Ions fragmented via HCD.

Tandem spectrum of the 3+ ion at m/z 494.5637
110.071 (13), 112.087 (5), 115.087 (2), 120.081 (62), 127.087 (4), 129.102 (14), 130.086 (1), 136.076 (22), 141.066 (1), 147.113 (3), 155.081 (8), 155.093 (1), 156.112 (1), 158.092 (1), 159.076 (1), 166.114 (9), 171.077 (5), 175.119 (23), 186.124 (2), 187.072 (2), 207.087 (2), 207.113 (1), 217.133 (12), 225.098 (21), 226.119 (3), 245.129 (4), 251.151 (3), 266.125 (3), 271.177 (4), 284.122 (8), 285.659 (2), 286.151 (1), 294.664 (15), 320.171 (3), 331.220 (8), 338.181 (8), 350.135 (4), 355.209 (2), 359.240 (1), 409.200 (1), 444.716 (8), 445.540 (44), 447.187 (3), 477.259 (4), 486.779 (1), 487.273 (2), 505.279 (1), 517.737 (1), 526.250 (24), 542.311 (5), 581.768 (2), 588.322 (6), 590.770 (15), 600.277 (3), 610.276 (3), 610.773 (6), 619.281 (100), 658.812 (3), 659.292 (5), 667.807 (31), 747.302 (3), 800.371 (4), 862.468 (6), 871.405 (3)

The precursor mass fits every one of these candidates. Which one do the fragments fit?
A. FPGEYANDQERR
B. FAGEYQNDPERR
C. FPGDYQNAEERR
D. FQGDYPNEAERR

Answer A: FPGEYANDQERR.

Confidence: 0.99
Explained peaks: y10^2+ (619.281) | imm F (120.081) | y11^3+ (445.540) | y11^2+ (667.807) | y8^2+ (526.250) | y1 (175.119) | imm Y (136.076) | y9^2+ (590.770) | y4^2+ (294.664) | a2 (217.133) | y2^2+ (166.114) | internal-PG (155.081) | y7^2+ (444.716) | internal-PGE (284.122) | y2 (331.220) | y10-NH3^2+ (610.773) | y4 (588.322) | y11-NH3^2+ (659.292) | imm R-NH3 (112.087) | b2 (245.129) | internal-PG-CO (127.087) | y6-NH3 (800.371) | internal-GEY (350.135) | y7-NH3 (871.405) | y10-H2O^2+ (610.276) | internal-PGEY (447.187) | y4-H2O^2+ (285.659) | y9-H2O^2+ (581.768) | internal-GE (187.072) | y6^2+ (409.200) | y1-NH3 (158.092) | internal-GE-CO (159.076) | y4-NH3^2+ (286.151) | y8-NH3^2+ (517.737)